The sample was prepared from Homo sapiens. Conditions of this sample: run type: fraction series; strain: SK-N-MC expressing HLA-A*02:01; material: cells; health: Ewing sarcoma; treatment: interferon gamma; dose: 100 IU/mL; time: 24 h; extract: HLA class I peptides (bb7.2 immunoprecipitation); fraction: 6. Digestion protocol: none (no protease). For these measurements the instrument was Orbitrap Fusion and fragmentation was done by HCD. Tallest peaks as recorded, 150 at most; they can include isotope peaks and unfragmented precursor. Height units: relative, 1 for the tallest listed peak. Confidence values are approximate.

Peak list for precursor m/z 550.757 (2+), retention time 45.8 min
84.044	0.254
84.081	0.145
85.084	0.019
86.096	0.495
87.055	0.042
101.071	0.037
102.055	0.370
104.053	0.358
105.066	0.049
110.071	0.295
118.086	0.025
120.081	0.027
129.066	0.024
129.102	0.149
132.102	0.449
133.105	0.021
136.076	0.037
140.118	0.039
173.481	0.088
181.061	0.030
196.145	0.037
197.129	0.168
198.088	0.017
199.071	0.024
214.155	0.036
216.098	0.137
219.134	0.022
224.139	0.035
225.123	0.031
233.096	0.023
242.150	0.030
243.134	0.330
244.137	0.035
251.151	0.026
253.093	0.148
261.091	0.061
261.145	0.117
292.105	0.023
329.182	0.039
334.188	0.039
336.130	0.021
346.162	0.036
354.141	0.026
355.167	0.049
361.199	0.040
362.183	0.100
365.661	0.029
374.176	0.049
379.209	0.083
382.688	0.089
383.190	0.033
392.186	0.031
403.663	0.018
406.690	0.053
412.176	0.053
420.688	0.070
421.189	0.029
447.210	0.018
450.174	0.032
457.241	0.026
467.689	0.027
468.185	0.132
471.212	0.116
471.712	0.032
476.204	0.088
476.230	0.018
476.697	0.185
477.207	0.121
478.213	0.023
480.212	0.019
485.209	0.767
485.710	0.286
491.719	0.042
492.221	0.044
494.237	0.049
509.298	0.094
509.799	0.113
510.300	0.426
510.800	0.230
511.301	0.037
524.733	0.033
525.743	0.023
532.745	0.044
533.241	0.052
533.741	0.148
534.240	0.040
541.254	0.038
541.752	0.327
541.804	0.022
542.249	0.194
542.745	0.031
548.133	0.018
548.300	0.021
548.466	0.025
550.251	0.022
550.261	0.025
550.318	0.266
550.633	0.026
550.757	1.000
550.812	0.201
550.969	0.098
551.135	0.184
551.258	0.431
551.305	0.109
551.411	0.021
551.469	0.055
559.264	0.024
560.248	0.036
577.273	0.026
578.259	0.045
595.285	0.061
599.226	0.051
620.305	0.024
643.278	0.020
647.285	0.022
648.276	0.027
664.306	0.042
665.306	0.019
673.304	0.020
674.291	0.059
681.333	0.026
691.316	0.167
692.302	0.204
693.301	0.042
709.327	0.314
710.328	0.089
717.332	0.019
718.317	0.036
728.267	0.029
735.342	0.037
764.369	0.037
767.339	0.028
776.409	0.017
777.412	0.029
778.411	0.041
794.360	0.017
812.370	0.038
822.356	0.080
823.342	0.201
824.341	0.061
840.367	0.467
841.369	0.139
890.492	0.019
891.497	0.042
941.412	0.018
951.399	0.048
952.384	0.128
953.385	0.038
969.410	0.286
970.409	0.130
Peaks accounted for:
y1 +L 132.102
y2 +E 261.145
y3 +M 392.186
b2 +QL 242.150
b3 +H 379.209
b4 +D 494.237
b5 +T 595.285
b6 +N 709.327
b6++ 355.167
b7 +M 840.367
b7++ 420.688
b8 +E 969.410
b8++ 485.209
y2-H2O 243.134
y3-H2O 374.176
b2-H2O 224.139
b2-NH3 225.123
b3-H2O 361.199
b3-NH3 362.183
b4-H2O 476.230
b4-NH3 477.207
b5-H2O 577.273
b5-NH3 578.259
b6-H2O 691.316
b6-NH3 692.302
b6-H2O++ 346.162
b7-H2O 822.356
b7-NH3 823.342
b7-NH3++ 412.176
b8-H2O 951.399
b8-NH3 952.384
b8-H2O++ 476.204
b8-NH3++ 476.697
a1 101.071
a2 214.155
a6 681.333
a7 812.370
a8 941.412
p-H2O++ 541.752
p++ 550.757
int TN-H2O 198.088
int TN 216.098
int ME-CO 233.096
int LH 251.151
int HD 253.093
int ME 261.091
int HDT-H2O 336.130
int HDT 354.141
int HDTN 468.185
imm(E-H2O) 84.044
imm(L/I) 86.096
imm(N) 87.055
imm(E) 102.055
imm(M) 104.053
imm(H) 110.071
y1 isotope 133.105
y2-H2O isotope 244.137
b7++ isotope 421.189
b4-NH3 isotope 478.213
b8++ isotope 485.710
p-H2O++ isotope 542.249
b6-NH3 isotope 693.301
b6 isotope 710.328
b7-NH3 isotope 824.341
b7 isotope 841.369
b8-NH3 isotope 953.385
b8 isotope 970.409
Possible sequences:
* QLHDTNMEL 99%
Molecular formula: C45H73N13O17S | Backbone bonds with an ion: 7 of 8 | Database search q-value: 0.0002 | From protein: Protein phosphatase 1 regulatory subunit 12A (PPP1R12A, O14974) | Species: Homo sapiens | Observed mass: 1099.499 Da